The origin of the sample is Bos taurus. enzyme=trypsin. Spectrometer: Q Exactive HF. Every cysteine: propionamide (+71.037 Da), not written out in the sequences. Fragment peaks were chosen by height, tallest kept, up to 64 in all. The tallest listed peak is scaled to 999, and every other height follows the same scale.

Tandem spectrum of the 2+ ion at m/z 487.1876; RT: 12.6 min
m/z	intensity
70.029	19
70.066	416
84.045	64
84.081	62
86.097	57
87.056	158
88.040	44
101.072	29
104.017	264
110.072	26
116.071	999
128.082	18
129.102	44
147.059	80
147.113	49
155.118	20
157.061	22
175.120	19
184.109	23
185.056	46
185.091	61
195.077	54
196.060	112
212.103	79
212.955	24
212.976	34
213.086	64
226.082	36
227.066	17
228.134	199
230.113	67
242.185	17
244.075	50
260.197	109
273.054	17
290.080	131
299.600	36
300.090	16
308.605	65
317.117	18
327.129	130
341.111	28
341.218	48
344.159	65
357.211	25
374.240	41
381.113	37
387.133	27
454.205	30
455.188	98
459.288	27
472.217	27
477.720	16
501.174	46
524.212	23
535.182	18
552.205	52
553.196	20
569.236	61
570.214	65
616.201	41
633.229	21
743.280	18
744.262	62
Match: CDPNDQNP
ID confidence: very strong, 99%
Theoretical neutral mass: 972.3607 Da; Precursor mass error: -0.1 ppm; Share of listed intensity explained: 57%; Bond coverage: 6 of 7; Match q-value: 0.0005; Organism: Bos taurus; Precursor neutral mass: 972.361 Da; Order not shown by the fragments: C1-D2
Fragment ions:
116.071: y1
230.113: y2
290.080: b2
387.133: b3
501.174: b4
616.201: b5
744.262: b6
212.103: y2-H2O
213.086: y2-NH3
455.188: y4-H2O
569.236: y5-H2O
570.214: y5-NH3
147.059: a1
327.129: DPN internal
70.066: immonium P
84.045: immonium Q-NH3
87.056: immonium N
88.040: immonium D
101.072: immonium Q